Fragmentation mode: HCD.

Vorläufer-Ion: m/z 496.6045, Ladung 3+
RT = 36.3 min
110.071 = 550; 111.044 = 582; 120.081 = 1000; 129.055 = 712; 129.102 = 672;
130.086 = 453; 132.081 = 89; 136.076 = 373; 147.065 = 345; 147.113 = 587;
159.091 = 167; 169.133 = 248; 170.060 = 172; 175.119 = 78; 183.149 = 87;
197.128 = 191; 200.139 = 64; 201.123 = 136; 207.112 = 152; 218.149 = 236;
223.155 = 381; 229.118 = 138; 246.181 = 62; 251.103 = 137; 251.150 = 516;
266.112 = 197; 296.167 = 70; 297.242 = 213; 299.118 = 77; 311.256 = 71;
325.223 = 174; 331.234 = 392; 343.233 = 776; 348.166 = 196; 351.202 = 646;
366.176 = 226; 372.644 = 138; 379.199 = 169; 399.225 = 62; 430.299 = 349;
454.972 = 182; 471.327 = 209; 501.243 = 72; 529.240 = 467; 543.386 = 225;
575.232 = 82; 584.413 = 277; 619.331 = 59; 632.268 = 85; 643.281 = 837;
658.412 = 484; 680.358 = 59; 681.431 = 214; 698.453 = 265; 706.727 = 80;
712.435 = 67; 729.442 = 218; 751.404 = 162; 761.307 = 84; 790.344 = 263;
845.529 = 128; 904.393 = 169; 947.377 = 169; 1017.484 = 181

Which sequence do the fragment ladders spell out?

Precursor record: m/z 496.6045 | charge 3+ | neutral mass 1486.792 Da.

The y ions, taken from the C-terminus, build up from water plus a proton (19.018):
y1 147.113: +128.095 = K
y2 246.181: +99.068 = V
y3 343.233: +97.052 = P
y4 471.327: +128.094 = K
y5 584.413: +113.086 = L/I
y6 698.453: +114.040 = N
y7 845.529: +147.076 = F
Spacing between the final y ion and MH+: 642.27 = an open gap

b ions in order from the N-terminus, measured from a proton (1.007):
b2 251.150: +250.143 = a mass that would fit H + L/I
b3 366.176: +115.026 = D
b4 529.240: +163.064 = Y
b5 643.281: +114.041 = N
b6 790.344: +147.063 = F
b7 904.393: +114.049 = N
b8 1017.484: +113.091 = L/I

That gives <gap 250.143>DYNFNLKPVK; these steps do not settle the rest. I and L are not distinguished.

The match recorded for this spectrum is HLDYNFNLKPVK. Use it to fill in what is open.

- HL: calculated 250.143, observed 250.143
The whole peptide comes to 1486.793 Da, against 1486.792 measured.

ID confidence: 0.99
Peak assignments: 120.081: F immonium; 643.281: b5; 343.233: y3; 129.102: y1-18; 147.113: y1; 110.071: H immonium; 251.150: b2; 529.240: b4; 130.086: y1-17; 223.155: a2; 136.076: Y immonium; 584.413: y5; 698.453: y6; 790.344: b6; 169.133: int PV-28; 366.176: b3; 681.431: y6-17; 471.327: y4; 348.166: b3-18; 197.128: int PV; 1017.484: b8; 325.223: y3-18; 904.393: b7; 229.118: int LD; 201.123: int LD-28; 845.529: y7; 501.243: a4; 246.181: y2; 619.331: y10^2